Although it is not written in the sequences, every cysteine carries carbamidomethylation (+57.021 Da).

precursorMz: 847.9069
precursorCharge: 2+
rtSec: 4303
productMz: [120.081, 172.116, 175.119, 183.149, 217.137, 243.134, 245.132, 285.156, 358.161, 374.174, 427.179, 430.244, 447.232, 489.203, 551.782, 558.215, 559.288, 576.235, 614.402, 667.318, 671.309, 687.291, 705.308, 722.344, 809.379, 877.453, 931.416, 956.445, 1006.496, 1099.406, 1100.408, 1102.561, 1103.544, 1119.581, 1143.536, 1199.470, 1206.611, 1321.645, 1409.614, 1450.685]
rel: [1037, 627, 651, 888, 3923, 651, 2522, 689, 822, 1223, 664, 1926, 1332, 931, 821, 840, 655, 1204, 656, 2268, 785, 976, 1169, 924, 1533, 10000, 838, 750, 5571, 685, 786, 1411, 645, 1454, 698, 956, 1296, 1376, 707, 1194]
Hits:
  MLEDSIEPIGYSANR (99%)
Formula: C72H115N19O26S
Backbone bonds with an ion: 9 of 14
Observed mass: 1693.799 Da
Order taken from the database: M1-L2, P8-I9, G10-Y11, S12-N14
Annotated peaks: y1 at 175.119, a2 at 217.137, LE internal at 243.134, b2 at 245.132, LED internal at 358.161, b3 at 374.174, y4 at 447.232, b4 at 489.203, y10-NH3++ at 551.782, b5 at 576.235, y6 at 667.318, b6-H2O at 671.309, y8 at 877.453, y9 at 1006.496, y10-NH3 at 1102.561, y10 at 1119.581, y11 at 1206.611, y12 at 1321.645, y13 at 1450.685

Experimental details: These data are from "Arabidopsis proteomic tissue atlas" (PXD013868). The sample was taken from Arabidopsis thaliana. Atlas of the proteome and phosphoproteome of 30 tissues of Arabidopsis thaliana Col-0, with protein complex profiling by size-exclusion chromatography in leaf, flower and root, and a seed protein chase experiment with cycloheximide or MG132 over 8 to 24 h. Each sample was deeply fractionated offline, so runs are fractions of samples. Sample conditions: strain: Columbia-0; genotype: wild type. Digestion protease: trypsin. The peptide ions were fragmented by HCD; the mass spectrometer was Q Exactive HF.